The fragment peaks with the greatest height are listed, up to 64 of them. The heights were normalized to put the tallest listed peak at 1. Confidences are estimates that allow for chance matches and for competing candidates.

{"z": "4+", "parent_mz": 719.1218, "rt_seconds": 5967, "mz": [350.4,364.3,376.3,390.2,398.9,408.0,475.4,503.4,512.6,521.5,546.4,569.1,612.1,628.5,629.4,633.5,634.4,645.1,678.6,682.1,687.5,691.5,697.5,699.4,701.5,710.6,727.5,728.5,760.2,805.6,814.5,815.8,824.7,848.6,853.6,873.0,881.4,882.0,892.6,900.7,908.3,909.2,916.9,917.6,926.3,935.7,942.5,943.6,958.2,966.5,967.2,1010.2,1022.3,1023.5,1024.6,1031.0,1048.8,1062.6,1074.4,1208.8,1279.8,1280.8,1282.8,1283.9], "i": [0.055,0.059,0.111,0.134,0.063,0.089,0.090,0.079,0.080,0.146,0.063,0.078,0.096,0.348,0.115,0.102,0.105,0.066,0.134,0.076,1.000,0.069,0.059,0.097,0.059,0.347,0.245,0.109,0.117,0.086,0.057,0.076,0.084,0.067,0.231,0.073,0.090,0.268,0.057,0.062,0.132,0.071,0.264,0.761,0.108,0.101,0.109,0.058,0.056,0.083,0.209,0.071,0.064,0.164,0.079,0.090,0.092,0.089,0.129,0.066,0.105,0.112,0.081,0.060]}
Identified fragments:
ion	m/z
y4	503.4
b9^2+	521.5
y10^2+	569.1
b5	628.5
b5 isotope	629.4
b12^2+	678.6
y18^3+	687.5
y6-NH3	701.5
b6	727.5
b6 isotope	728.5
y13^2+	760.2
b7	814.5
y14^2+	824.7
y15^2+	881.4
y16^2+ or b16-H2O^2+	916.9
b16^2+ or y8	926.3
b8	942.5
b8 isotope	943.6
y17^2+	966.5
b18^2+	1010.2
y9	1023.5
y19^2+	1074.4
b11-H2O	1208.8
Peptide: [TMT6plex]-GLNGGVSQVANEMNHLPAHSQSLQR, probability 0.99
Modifications: a TMT 6/10/11-plex tag on the N-terminus; Elemental formula: C117[13C]4H198N39[15N]O39S; Precursor error: +0.6 ppm; Backbone bonds with an ion: 12 of 24; Species: Homo sapiens; Observed mass: 2872.458 Da

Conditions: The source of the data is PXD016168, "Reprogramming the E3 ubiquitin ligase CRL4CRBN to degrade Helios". The biological source of the sample is Homo sapiens. Experimental condition: run type: fraction series; strain: Jurkat; material: cells; health: T-cell acute lymphoblastic leukemia cell line; time: 4 hours; tmt channels: vehicle (DMSO) x3, ALV1 1 µM, ALV2 1 µM; fraction: 13. The protease here was trypsin. Instrument used: Orbitrap Fusion Lumos. Fragmentation used: CID. Fragment m/z values are accurate only to about 0.5.